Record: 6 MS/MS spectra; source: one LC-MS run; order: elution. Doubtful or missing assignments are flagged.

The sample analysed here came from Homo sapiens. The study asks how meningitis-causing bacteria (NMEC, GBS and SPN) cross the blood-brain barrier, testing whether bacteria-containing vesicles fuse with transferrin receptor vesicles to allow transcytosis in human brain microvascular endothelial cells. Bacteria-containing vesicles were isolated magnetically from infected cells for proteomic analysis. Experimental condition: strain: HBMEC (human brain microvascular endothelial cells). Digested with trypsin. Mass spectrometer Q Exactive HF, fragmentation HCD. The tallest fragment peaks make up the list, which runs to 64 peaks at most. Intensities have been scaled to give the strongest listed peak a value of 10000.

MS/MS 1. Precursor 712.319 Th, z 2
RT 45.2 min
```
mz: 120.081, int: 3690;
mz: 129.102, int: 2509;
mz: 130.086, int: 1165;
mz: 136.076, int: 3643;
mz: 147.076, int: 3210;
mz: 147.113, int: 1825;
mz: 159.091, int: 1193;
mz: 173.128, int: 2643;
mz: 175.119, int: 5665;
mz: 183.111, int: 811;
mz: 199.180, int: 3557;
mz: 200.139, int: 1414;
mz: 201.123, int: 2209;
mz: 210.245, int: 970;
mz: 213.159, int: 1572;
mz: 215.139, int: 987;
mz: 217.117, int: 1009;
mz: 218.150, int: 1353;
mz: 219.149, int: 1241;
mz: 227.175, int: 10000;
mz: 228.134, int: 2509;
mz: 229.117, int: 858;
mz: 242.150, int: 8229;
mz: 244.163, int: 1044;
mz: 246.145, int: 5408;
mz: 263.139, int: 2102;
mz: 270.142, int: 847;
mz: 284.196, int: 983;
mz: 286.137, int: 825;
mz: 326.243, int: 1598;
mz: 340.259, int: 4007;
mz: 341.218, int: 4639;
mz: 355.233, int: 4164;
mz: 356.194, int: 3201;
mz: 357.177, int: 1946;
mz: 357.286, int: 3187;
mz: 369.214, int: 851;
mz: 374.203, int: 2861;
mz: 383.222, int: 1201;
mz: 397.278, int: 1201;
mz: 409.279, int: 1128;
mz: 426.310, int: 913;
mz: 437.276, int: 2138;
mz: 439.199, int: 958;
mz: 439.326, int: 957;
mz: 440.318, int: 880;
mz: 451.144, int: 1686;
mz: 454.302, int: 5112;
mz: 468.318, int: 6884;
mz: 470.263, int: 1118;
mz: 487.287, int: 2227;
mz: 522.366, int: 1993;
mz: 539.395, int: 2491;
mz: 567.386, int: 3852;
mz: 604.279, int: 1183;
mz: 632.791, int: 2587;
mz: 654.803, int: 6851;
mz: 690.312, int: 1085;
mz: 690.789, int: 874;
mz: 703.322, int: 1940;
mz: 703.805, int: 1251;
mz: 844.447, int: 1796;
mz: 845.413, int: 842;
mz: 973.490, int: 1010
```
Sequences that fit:
- DTPDEPWAFPAR with a sodium ion in place of a proton (+21.982 Da) (unlocalised) (prob. 90%)
What each peak is: {"120.081": "immonium F", "159.091": "immonium W", "175.119": "y1", "286.137": "a3", "374.203": "y6²⁺", "451.144": "b4", "604.279": "y10²⁺", "654.803": "y11²⁺", "703.805": "precursor-NH3²⁺", "844.447": "y7", "973.490": "y8"}

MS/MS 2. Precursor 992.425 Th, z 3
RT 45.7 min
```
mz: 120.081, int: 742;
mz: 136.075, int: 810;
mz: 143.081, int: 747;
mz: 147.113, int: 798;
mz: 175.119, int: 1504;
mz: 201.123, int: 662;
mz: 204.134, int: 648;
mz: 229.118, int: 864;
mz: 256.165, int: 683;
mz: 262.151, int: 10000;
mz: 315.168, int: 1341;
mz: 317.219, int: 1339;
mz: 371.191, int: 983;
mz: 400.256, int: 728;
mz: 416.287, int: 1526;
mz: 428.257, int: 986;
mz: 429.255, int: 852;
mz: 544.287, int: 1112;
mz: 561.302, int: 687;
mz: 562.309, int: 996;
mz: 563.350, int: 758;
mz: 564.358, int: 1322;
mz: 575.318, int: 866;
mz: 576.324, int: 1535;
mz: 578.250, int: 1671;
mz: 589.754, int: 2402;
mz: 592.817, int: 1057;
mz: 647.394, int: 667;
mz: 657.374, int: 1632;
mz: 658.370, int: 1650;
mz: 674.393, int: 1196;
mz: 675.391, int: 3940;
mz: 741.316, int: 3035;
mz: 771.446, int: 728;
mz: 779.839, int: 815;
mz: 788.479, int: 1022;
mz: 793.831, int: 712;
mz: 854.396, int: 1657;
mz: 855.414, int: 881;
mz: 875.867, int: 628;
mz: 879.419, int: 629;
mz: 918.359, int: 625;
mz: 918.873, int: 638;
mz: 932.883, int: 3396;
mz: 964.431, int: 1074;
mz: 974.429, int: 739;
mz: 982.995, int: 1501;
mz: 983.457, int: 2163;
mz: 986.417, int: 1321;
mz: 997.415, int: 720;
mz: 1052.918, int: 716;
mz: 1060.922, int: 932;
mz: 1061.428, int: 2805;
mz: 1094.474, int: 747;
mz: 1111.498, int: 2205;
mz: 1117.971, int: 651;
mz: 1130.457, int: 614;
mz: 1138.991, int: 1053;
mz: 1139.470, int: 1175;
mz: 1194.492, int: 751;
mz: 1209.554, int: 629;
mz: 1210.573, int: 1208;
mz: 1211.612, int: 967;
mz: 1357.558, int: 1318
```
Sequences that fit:
- AALDEAQGVGLDSTGYYDQEIYGGSDSR plus a potassium ion in place of a proton (+37.956 Da), site not determined (prob. 40%)
What each peak is: {"136.075": "immonium Y", "143.081": "b2", "175.119": "y1", "256.165": "b3", "262.151": "y2", "371.191": "b4", "578.250": "y6", "741.316": "y7", "854.396": "y8", "855.414": "b9", "986.417": "precursor-H2O³⁺", "1060.922": "y19²⁺", "1094.474": "y10-NH3", "1111.498": "y10", "1130.457": "y21-NH3²⁺", "1194.492": "y22-NH3²⁺"}

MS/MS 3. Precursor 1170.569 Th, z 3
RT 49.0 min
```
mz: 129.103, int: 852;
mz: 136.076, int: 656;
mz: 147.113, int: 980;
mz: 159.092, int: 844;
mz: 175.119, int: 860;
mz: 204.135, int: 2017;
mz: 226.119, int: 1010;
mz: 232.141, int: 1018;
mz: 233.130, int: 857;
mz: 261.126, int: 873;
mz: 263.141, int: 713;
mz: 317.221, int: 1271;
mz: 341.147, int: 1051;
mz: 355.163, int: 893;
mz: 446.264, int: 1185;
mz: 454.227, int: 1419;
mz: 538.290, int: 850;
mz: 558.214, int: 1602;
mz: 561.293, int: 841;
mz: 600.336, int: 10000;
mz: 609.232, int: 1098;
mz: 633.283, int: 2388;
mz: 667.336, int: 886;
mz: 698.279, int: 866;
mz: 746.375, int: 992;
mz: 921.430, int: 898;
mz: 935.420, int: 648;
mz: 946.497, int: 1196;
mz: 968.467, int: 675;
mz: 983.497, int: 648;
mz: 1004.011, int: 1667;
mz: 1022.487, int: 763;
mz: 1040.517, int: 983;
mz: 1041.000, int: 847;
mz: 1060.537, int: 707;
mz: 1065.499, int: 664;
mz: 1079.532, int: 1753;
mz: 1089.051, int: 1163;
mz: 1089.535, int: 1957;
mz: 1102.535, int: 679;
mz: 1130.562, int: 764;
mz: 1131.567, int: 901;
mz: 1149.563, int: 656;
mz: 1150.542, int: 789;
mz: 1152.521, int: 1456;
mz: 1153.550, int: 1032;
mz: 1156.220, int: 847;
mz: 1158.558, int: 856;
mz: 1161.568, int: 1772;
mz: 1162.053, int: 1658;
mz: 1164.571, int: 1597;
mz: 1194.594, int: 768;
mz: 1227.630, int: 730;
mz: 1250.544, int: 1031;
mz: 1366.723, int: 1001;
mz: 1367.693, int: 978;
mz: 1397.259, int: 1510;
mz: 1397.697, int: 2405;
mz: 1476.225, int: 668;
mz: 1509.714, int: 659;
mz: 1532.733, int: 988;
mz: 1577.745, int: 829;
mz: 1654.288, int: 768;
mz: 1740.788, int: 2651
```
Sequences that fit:
- WSGPLSLQEVDEQPQHPLHVTYAGAAVDELGK + a potassium ion in place of a proton (+37.956 Da) (site open) (prob. 40%)
What each peak is: {"129.103": "y1-H2O", "136.076": "immonium Y", "147.113": "y1", "159.092": "immonium W", "204.135": "y2", "317.221": "y3", "446.264": "y4", "561.293": "y5", "935.420": "b16²⁺", "1079.532": "y30³⁺", "1130.562": "y21²⁺", "1149.563": "b20-H2O²⁺", "1158.558": "b20²⁺", "1164.571": "precursor-H2O³⁺", "1194.594": "y12", "1250.544": "b11", "1476.225": "y27-H2O²⁺", "1532.733": "b28²⁺"}

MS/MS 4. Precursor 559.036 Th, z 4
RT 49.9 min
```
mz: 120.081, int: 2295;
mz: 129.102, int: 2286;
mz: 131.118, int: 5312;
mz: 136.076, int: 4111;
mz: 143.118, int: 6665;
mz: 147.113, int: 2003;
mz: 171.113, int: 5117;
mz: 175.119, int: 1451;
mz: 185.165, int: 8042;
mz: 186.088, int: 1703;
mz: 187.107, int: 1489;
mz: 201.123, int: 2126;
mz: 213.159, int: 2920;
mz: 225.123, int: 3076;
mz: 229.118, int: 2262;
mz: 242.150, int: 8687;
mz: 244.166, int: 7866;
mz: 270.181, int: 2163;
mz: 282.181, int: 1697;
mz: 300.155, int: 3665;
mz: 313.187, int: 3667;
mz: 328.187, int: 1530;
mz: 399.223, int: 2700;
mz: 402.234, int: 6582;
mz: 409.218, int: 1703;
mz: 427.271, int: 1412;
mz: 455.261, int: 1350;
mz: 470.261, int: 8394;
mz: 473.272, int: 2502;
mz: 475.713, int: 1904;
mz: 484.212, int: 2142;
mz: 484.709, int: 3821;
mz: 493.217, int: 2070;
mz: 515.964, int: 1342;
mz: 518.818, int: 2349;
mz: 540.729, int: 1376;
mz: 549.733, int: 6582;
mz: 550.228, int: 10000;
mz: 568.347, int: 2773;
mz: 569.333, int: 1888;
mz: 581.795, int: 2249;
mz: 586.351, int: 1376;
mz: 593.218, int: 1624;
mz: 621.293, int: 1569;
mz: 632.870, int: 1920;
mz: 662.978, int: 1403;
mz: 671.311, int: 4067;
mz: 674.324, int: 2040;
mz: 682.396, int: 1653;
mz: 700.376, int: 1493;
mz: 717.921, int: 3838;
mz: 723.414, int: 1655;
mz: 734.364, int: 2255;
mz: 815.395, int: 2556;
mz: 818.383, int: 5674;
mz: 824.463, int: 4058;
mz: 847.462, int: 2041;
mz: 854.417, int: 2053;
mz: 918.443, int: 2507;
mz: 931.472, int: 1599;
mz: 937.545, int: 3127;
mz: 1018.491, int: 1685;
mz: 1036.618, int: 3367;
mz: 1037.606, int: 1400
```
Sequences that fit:
- LVGQGASAVLLDLPNSGGEAQAK + a calcium ion in place of two protons (+37.947 Da) (site open) (prob. 40%)
What each peak is: {"129.102": "y1-H2O", "147.113": "y1", "185.165": "a2", "201.123": "y2-NH3", "213.159": "b2", "270.181": "b3", "455.261": "b5", "854.417": "y17²⁺", "918.443": "y19²⁺"}

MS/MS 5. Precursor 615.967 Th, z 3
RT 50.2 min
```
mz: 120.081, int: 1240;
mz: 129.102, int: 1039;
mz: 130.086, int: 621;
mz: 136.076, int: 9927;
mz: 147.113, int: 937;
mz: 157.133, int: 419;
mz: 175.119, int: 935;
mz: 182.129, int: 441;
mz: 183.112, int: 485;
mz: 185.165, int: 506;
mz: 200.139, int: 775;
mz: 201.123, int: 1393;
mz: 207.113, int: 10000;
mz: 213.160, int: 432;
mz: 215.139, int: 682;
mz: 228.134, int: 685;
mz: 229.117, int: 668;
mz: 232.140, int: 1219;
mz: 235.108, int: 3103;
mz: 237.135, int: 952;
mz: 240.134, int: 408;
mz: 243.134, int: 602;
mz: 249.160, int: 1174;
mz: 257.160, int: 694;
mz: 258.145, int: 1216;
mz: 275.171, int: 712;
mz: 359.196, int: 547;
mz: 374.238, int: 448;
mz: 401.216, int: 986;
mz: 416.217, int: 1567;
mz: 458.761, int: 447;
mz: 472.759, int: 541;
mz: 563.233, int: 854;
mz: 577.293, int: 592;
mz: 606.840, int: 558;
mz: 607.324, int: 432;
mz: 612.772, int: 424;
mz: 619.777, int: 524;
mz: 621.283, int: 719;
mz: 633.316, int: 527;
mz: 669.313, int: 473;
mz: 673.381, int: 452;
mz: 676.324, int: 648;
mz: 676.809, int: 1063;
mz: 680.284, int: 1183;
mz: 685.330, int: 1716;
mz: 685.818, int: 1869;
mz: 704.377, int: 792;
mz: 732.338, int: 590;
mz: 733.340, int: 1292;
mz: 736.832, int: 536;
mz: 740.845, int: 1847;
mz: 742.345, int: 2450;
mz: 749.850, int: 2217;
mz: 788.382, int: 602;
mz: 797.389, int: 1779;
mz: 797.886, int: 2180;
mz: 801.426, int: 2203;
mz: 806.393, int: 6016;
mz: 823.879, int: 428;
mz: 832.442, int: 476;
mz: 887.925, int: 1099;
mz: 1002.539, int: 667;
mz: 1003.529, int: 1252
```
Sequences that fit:
- AYLESEVAISEELVQK and a calcium ion in place of two protons (+37.947 Da), position not fixed by the fragments (prob. 90%)
What each peak is: {"129.102": "y1-H2O", "130.086": "y1-NH3", "136.076": "immonium Y", "147.113": "y1", "183.112": "internal IS-H2O", "185.165": "internal LV-CO", "200.139": "internal VQ-CO", "201.123": "internal IS", "207.113": "a2", "213.160": "internal LV", "215.139": "internal LE-CO", "228.134": "internal VQ", "235.108": "b2", "243.134": "internal LE", "257.160": "y2-H2O", "258.145": "y2-NH3", "275.171": "y2", "374.238": "y3", "676.324": "y12-H2O²⁺", "685.330": "y12²⁺", "740.845": "y13-H2O²⁺", "749.850": "y13²⁺", "797.389": "y14-H2O²⁺", "797.886": "y14-NH3²⁺", "806.393": "y14²⁺", "832.442": "y7", "887.925": "y15²⁺"}

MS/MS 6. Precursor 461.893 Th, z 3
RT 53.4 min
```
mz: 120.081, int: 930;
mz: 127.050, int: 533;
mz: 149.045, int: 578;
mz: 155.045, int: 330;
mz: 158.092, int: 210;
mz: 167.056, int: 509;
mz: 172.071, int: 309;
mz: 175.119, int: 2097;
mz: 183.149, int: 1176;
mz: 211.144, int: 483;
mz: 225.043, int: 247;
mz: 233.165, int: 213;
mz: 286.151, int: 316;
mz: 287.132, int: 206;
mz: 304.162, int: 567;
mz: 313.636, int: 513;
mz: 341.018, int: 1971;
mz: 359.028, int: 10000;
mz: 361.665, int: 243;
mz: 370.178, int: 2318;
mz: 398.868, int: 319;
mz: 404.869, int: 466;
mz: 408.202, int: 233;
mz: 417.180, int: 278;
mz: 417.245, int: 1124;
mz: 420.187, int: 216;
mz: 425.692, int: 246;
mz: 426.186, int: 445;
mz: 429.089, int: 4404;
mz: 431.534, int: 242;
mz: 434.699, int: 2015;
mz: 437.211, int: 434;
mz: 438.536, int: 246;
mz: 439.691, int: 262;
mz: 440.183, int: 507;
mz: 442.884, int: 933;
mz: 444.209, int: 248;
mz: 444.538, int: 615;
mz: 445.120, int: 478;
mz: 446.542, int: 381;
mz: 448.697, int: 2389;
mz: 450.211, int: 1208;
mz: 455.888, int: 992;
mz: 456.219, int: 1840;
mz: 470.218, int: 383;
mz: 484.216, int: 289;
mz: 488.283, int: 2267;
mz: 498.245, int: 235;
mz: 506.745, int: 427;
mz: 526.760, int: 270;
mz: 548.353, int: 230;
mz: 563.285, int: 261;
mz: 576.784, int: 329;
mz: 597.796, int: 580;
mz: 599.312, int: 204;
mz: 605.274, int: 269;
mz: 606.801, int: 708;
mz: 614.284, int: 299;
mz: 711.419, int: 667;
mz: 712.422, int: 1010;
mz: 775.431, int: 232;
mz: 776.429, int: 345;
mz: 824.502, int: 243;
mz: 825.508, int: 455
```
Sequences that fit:
- GNSIIMLEALER plus a calcium ion in place of two protons (+37.947 Da), site not determined (prob. 90%)
What each peak is: {"155.045": "b2-NH3", "158.092": "y1-NH3", "172.071": "b2", "175.119": "y1", "286.151": "y2-H2O", "287.132": "y2-NH3", "304.162": "y2", "404.869": "y10³⁺", "417.245": "y3", "442.884": "y11³⁺", "455.888": "precursor-H2O³⁺", "456.219": "precursor-NH3³⁺", "488.283": "y4", "506.745": "y8²⁺", "563.285": "y9²⁺", "597.796": "y10-H2O²⁺", "606.801": "y10²⁺"}